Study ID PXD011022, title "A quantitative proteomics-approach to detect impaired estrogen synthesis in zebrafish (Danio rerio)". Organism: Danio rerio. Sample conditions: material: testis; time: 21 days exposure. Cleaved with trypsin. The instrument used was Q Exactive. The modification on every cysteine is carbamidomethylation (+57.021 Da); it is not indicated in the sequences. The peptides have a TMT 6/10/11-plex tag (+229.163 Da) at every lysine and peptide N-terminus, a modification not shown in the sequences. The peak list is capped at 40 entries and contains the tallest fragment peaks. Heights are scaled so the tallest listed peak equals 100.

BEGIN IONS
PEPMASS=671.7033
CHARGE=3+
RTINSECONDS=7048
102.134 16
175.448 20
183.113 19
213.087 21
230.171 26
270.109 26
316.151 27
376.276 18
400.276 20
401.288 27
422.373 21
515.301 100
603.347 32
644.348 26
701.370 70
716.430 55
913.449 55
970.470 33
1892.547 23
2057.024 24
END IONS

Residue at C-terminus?
It is arginine (R).

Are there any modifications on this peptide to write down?
No, there is none to report.

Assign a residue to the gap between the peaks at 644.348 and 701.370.
Spacing 57.022 -> glycine (G), residue mass 57.021.

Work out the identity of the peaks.
401.29: y3, 603.35: y5, 716.43: y6, 400.28: b2, 515.30: b3, 644.35: b4, 701.37: b5, 913.45: b7, 970.47: b8, 213.09: internal-PD, 270.11: internal-GPD, 316.15: internal-ISD, 230.17: intact tag

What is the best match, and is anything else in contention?
1. GIDEGPDGLTLISDIIR, confident

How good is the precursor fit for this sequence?
Theoretical m/z 671.7070; mass error -5.6 ppm.

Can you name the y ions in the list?
y3, y5 and y6.